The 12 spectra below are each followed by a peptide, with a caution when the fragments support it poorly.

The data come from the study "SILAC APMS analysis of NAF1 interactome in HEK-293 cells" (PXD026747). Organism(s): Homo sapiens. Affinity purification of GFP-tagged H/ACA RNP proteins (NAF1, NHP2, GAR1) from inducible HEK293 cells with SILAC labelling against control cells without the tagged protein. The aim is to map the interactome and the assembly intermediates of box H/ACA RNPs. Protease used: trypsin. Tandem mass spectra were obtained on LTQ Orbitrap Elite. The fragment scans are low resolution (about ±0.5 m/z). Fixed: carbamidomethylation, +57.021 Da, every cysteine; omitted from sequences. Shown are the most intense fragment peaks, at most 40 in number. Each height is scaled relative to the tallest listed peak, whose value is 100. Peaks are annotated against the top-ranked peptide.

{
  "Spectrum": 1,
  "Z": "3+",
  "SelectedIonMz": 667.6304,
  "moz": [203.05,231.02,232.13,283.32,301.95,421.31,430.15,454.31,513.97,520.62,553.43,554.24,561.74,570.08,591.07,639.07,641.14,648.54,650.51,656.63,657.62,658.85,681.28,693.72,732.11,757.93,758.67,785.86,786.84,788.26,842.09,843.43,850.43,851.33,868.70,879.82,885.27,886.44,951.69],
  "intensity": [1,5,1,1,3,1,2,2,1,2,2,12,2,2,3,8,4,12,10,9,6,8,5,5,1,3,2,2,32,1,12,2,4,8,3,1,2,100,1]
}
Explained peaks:
y5+	641.14
y12++	693.72
y13++ +E	757.93
y14++ +G	786.84
y15++ +Q	850.43
y16+++ +A	591.07
b2+ +TE	231.02
b3+ +A	301.95
b8-H2O+	842.09
Putative peptide: TEAQGEEDDAEGQDQDK[Label:2H(4)]K[Label:2H(4)]
Estimated confidence: 90%
Close rivals: none
Molecular formula: C77H113[2H]8N23O39
Precursor error: -0.0 ppm
Bonds covered: 6 of 17
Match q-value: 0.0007
Residues the ladder does not order: T1-E2, E7-Q13, D14-K18

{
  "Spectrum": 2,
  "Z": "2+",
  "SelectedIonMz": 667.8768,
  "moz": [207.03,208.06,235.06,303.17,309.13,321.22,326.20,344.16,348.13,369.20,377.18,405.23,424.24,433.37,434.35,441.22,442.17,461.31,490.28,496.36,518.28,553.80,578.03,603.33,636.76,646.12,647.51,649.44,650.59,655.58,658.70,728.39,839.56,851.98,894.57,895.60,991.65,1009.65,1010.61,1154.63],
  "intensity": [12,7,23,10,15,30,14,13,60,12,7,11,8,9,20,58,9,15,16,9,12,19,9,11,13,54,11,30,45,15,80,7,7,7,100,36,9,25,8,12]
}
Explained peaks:
y4+	496.36
y8+	894.57
y9+ +D	1009.65
b2+ +YR[Label:13C(6)]	326.20
b3+ +D	441.22
b7+	839.56
b10+ +TTL	1154.63
y3-H2O+	377.18
y9-H2O+	991.65
b2-NH3+	309.13
b3-NH3+	424.24
p-H2O++	658.70
b3+ 13C	442.17
y8+ 13C	895.60
y9+ 13C	1010.61
Putative peptide: YR[Label:13C(6)]DPTTVTTLR[Label:13C(6)]
Estimated confidence: 70%
Close rivals: other, probability 30%

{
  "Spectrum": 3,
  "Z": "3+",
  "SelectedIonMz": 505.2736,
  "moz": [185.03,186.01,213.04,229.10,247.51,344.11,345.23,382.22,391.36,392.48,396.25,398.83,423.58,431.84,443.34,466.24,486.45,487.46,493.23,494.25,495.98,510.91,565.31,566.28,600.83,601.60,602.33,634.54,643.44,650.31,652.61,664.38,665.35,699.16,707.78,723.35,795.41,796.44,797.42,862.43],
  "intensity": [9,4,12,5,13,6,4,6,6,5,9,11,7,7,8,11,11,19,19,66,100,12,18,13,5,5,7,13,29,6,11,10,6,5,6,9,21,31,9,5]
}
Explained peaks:
y4+	494.25
y7+ +ASA	723.35
y12++	643.44
y13++ +E	707.78
b2+ +VE	229.10
b7++	396.25
b8+ +A	862.43
b8++	431.84
b10++ +SA	510.91
y12-H2O++	634.54
b12-H2O++	600.83
y5+ or b5+	565.31
Putative peptide: VEAQHILASAPTDR[Label:13C(6)]
Estimated confidence: 90%
Close rivals: none
Molecular formula: C58[13C]6H106N20O22
Precursor error: -0.1 ppm
Bonds covered: 5 of 13
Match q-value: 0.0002
Residues the ladder does not order: A3-L7, S9-A10, P11-R14

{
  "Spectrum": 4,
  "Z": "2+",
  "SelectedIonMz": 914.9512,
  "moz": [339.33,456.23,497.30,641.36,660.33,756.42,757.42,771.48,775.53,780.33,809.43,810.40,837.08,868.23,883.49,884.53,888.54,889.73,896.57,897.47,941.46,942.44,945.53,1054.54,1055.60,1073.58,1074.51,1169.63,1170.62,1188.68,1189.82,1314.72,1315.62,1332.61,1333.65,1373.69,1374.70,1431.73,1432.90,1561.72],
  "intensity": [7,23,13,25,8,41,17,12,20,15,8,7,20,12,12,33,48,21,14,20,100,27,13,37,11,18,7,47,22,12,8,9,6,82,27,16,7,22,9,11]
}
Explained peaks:
y4+	456.23
y6+ +GQ	641.36
y7+ +D	756.42
y8+ +Q	884.53
y9+ +G	941.46
y10+ +L	1054.54
y11+ +D	1169.63
y12+ +Y	1332.61
y13+ +V	1431.73
y14++ +Q	780.33
y15++ +I	837.08
b5+	497.30
b6+ +Y	660.33
b7+ +D	775.53
b8+ +L	888.54
b9+ +G	945.53
b10+ +Q	1073.58
b11+ +D	1188.68
b13+ +GQ	1373.69
b15+ +GM	1561.72
y14-H2O++	771.48
b8+ 13C	889.73
y9+ 13C	942.44
b10+ 13C	1074.51
b11+ 13C	1189.82
y12+ 13C	1333.65
b13+ 13C	1374.70
y13+ 13C	1432.90
Putative peptide: GVIQVYDLGQDGQGMSR[Label:13C(6)]
Estimated confidence: 99%
Close rivals: none
Molecular formula: C70[13C]6H123N23O27S
Precursor error: -0.1 ppm
Bonds covered: 12 of 16
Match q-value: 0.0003
Residues the ladder does not order: G1-V2, G12-Q13, G14-M15, S16-R17

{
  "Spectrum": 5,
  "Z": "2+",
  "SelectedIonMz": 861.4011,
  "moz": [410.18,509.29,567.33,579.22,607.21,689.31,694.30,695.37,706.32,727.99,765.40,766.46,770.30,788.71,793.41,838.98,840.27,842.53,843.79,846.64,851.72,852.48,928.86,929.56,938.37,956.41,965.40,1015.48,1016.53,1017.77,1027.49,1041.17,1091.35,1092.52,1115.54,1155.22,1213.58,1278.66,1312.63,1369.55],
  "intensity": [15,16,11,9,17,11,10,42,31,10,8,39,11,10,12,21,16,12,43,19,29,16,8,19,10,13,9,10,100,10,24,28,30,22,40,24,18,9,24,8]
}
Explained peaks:
y4+	410.18
y5+ +V	509.29
y6+ +W	695.37
y7+ +A	766.46
y8+ +Y	929.56
y9+ +S	1016.53
y10+ +V	1115.54
y11+ +Y	1278.66
b5+	607.21
b6+ +V	706.32
b7+ +S	793.41
b8+ +Y	956.41
b9+ +A	1027.49
b10+ +W	1213.58
b11+ +V	1312.63
b12+ +G	1369.55
b6-NH3+	689.31
b8-H2O+	938.37
a5+	579.22
a7+	765.40
Putative peptide: DVNDYVSYAWVGDSK[Label:2H(4)]
Estimated confidence: 99%
Close rivals: none
Molecular formula: C77H104[2H]4N18O27
Precursor error: -0.3 ppm
Bonds covered: 9 of 14
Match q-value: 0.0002
Residues the ladder does not order: D1-D4, D13-K15

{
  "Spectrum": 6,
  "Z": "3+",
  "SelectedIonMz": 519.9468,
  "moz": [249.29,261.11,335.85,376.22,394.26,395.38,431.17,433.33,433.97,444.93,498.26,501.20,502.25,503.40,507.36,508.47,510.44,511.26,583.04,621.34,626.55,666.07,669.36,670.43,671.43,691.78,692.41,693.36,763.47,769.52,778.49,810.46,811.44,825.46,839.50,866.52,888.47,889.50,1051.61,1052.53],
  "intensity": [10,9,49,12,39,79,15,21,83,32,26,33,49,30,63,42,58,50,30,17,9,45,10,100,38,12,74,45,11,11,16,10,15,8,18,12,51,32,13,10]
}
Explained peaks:
y3+ +ENK[Label:2H(4)]	394.26
y4+ +L	507.36
y5+ +Y	670.43
y5++	335.85
y6+ +V	769.52
y7+ +P	866.52
y7++	433.97
b5+	621.34
b6+ +A	692.41
b7++ +P	395.38
b8+ +V	888.47
b8++	444.93
b10++ +YL	583.04
y3-H2O+ or y6-H2O++	376.22
y9+ or b9+	1051.61
y5+ 13C	671.43
b8+ 13C	889.50
Putative peptide: VPYFNAPVYLENK[Label:2H(4)]
Estimated confidence: 99%
Close rivals: none
Molecular formula: C75H104[2H]4N16O20
Precursor error: +0.6 ppm
Bonds covered: 6 of 12
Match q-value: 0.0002
Residues the ladder does not order: V1-N5, E11-K13

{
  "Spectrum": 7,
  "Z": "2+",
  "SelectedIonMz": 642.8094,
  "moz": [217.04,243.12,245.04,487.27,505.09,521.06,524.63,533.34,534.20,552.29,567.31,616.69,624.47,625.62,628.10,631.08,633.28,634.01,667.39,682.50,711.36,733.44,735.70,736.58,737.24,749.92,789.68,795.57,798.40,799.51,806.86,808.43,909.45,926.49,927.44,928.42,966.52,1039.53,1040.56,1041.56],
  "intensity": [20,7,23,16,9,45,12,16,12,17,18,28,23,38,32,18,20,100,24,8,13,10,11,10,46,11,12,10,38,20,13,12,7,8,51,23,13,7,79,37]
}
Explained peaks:
y5+	552.29
y6+ +D	667.39
y7+ +M	798.40
y8+ +E	927.44
y9+ +I	1040.56
y9++	521.06
b2+ +LM	245.04
b4+ +IE	487.27
b6+ +MD	733.44
y8-H2O+	909.45
a2+	217.04
p-H2O++	634.01
y7+ 13C	799.51
y8+ 13C	928.42
y9+ 13C	1041.56
Putative peptide: LMIEMDGTENK[Label:2H(4)]
Estimated confidence: 99%
Close rivals: none
Molecular formula: C52H85[2H]4N13O20S2
Precursor error: +0.2 ppm
Bonds covered: 5 of 10
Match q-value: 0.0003
Residues the ladder does not order: L1-M2, G7-K11

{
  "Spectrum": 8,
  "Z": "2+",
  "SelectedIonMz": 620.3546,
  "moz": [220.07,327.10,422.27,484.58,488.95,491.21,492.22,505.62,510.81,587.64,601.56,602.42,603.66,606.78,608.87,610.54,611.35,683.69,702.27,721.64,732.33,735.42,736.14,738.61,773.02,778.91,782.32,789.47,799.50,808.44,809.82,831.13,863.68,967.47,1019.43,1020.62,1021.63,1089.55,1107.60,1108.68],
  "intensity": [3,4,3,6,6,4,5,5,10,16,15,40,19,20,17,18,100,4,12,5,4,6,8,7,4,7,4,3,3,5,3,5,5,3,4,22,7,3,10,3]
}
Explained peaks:
y7+	721.64
y8+ +S	808.44
y10+ +PD	1020.62
y10++	510.81
y11+ +S	1107.60
b2+ +K[Label:2H(4)]S	220.07
a5+	491.21
p-H2O++	611.35
y10+ 13C	1021.63
y11+ 13C	1108.68
Putative peptide: K[Label:2H(4)]SPDSDVAATLK[Label:2H(4)]
Estimated confidence: 99%
Close rivals: none
Molecular formula: C52H82[2H]8N14O20
Precursor error: -0.9 ppm
Bonds covered: 4 of 11
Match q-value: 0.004
Residues the ladder does not order: P3-D4, D6-K12

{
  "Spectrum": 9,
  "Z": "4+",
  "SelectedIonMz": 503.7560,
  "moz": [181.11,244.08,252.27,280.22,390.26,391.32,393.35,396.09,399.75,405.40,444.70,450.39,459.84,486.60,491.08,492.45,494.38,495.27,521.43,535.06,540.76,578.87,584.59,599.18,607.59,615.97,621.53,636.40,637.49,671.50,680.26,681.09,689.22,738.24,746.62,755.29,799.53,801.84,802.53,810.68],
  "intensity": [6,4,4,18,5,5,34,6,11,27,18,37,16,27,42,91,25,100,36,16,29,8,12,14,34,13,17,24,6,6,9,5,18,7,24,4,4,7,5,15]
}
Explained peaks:
y1+ +R[Label:13C(6)]	181.11
y2+ +V	280.22
y3+ +L	393.35
y4+ +Q	521.43
y5+ +D	636.40
y6+ +Y	799.53
y14+++	584.59
b10++	607.59
b10+++	405.40
b11++ +Y	689.22
b11+++	459.84
b12++ +D	746.62
b13++ +Q	810.68
b13+++	540.76
y11-H2O++	671.50
b2-H2O+	244.08
y5+ 13C	637.49
Putative peptide: K[Label:2H(4)]EPFFHGHDNYDQLVR[Label:13C(6)]
Estimated confidence: 99%
Close rivals: none
Molecular formula: C85[13C]6H124[2H]4N26O26
Precursor error: +0.2 ppm
Bonds covered: 7 of 15
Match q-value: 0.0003
Residues the ladder does not order: K1-E2, P3-N10

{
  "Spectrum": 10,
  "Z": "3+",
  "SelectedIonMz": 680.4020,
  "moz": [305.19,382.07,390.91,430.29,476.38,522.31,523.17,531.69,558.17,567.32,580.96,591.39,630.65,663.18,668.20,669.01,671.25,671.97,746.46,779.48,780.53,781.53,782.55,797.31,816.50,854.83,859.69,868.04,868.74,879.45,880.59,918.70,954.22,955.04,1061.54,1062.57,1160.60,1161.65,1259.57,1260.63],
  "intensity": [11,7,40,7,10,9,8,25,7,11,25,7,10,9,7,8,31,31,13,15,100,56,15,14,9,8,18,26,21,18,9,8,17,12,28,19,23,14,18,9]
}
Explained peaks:
y3+ +PGK[Label:2H(4)]	305.19
y7+	780.53
y7++	390.91
y8+ +V	879.45
y15++	797.31
y16++ +D	854.83
y17++ +Q	918.70
y18++ +A	954.22
b7+	746.46
b10+ +LSD	1061.54
b11+ +V	1160.60
b11++	580.96
b12+ +V	1259.57
b16++	868.04
b5-H2O+	558.17
b10-H2O++	522.31
y15+++ or b10++	531.69
y7+ 13C	781.53
y8+ 13C	880.59
b10+ 13C	1062.57
b11+ 13C	1161.65
b12+ 13C	1260.63
Putative peptide: K[Label:2H(4)]AQDEGLLSDVVPFK[Label:2H(4)]VPGK[Label:2H(4)]
Estimated confidence: 99%
Close rivals: none
Molecular formula: C92H139[2H]12N23O28
Precursor error: -0.5 ppm
Bonds covered: 9 of 18
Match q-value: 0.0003
Residues the ladder does not order: E5-L7, L8-D10, P13-V16, P17-K19

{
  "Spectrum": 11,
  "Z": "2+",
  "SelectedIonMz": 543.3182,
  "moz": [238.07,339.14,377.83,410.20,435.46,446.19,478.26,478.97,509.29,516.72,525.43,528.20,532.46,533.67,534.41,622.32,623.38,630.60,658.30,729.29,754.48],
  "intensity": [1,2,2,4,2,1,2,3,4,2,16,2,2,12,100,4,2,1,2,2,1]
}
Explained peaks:
y2+ +SK[Label:2H(4)]	238.07
y3+ +T	339.14
y4+ +A	410.20
y5+ +V	509.29
y6+ +L	622.32
y9++ +SDK[Label:2H(4)]	478.97
b4-H2O+	446.19
b6-H2O+	658.30
b7-H2O+	729.29
p-H2O++	534.41
y6+ 13C	623.38
Putative peptide: ESDK[Label:2H(4)]LVATSK[Label:2H(4)]
Estimated confidence: 99%
Close rivals: none
Molecular formula: C45H72[2H]8N12O18
Precursor error: +0.3 ppm
Bonds covered: 6 of 9
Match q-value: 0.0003
Residues the ladder does not order: S2-K4, S9-K10

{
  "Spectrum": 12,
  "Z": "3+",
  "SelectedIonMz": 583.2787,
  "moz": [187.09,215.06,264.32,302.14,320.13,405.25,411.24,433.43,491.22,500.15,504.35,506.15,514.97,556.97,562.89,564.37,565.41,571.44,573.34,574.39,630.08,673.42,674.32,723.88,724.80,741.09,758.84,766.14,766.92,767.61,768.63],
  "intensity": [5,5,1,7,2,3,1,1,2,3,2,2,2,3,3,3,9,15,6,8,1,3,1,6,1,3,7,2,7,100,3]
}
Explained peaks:
y8++	514.97
y11++ +SDD	673.42
y12++ +T	723.88
y13++ +S	767.61
b2+ +TL	215.06
b3+ +S	302.14
a2+	187.09
Putative peptide: TLSTSDDVEDR[Label:13C(6)]ENEK[Label:2H(4)]
Estimated confidence: 85%
Close rivals: other, probability 15%
Molecular formula: C62[13C]6H108[2H]4N20O33
Precursor error: -0.6 ppm
Bonds covered: 4 of 14
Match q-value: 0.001
Residues the ladder does not order: T1-L2, S5-D7, V8-K15